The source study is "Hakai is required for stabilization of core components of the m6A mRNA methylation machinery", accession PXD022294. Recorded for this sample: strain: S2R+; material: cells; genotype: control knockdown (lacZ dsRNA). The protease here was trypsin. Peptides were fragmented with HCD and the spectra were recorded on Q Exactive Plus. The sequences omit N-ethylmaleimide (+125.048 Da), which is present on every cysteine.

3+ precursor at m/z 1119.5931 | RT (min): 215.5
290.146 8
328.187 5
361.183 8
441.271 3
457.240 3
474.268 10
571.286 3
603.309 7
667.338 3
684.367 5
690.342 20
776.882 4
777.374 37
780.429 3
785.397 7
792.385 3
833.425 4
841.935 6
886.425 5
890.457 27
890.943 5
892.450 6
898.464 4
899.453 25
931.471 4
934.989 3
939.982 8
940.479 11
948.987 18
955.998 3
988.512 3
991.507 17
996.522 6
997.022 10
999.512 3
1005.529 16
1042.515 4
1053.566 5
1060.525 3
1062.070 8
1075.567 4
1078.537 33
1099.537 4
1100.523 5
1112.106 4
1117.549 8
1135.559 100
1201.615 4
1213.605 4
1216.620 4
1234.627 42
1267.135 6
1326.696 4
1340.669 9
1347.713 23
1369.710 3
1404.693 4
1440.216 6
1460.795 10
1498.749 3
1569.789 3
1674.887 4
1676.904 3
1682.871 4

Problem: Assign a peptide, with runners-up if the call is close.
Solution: TIQNNLLDNSKQEAIDVLLVGSTLSSELADR - 0.99

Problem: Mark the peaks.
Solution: 290.15 = y2, 361.18 = y3, 474.27 = y4, 603.31 = y5, 690.34 = y6, 777.37 = y7, 890.46 = y8, 991.51 = y9, 1078.54 = y10, 1135.56 = y11, 1234.63 = y12, 1347.71 = y13, 1460.80 = y14, 780.43 = y15++, 1674.89 = y16, 457.24 = b4, 571.29 = b5, 684.37 = b6, 1369.71 = b12, 1498.75 = b13, 1569.79 = b14, 785.40 = b14++, 1682.87 = b15, 841.94 = b15++, 899.45 = b16++, 948.99 = b17++, 1005.53 = b18++, 1062.07 = b19++, 1060.53 = y10-H2O, 1117.55 = y11-H2O, 1216.62 = y12-H2O, 667.34 = b6-NH3, 776.88 = b14-NH3++, 833.43 = b15-NH3++, 890.94 = b16-NH3++, 939.98 = b17-H2O++, 940.48 = b17-NH3++, 996.52 = b18-H2O++, 997.02 = b18-NH3++, 1053.57 = b19-NH3++, 328.19 = int. IDV, 441.27 = int. IDVL

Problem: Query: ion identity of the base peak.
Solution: The identity of the m/z 1135.559 peak is y11: the last 11 residues (GSTLSSELADR), charge 1+.

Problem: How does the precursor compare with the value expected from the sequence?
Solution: The deviation from the calculated m/z of 1119.5896 is +3.1 ppm.